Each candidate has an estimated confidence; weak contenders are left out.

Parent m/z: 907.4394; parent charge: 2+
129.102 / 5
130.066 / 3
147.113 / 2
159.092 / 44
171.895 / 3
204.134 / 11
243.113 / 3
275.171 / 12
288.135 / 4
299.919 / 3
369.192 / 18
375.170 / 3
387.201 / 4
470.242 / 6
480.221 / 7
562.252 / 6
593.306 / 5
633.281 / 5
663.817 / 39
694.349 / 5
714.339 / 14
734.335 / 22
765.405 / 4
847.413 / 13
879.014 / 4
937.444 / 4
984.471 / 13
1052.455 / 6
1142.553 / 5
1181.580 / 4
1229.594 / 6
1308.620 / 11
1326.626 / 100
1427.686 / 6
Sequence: LSWTPSGTHITAGDDAGK, probability 0.99
Chemical formula: C78H120N22O28 | Calculated monoisotopic mass: 1812.8642 Da | Precursor error: +0.0 ppm | Share of listed intensity explained: 89% | Bonds covered: 11 of 17 | Taxon: Trichoplusia ni | Measured neutral mass: 1812.864 Da
Peak annotations:
- y14, 1326.626
- imm(W), 159.092
- y14++, 663.817
- y8, 734.335
- b3-H2O, 369.192
- y15++, 714.339
- y9, 847.413
- y10, 984.471
- y3, 275.171
- y14-H2O, 1308.620
- y2, 204.134
- int PSGTH, 480.221
- y15, 1427.686
- y6, 562.252
- b4-H2O, 470.242
- int PSGTHI, 593.306
- y7, 633.281
- y12, 1142.553
- y1-H2O, 129.102
- b11, 1181.580
- b3, 387.201
- int WT, 288.135
- y1, 147.113

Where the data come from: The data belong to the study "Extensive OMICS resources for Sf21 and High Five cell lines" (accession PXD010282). Species listed for the study: Spodoptera frugiperda and Trichoplusia ni. Proteins were cut into peptides with trypsin. Fragments with a clear isotope pattern were recalculated as singly charged ions.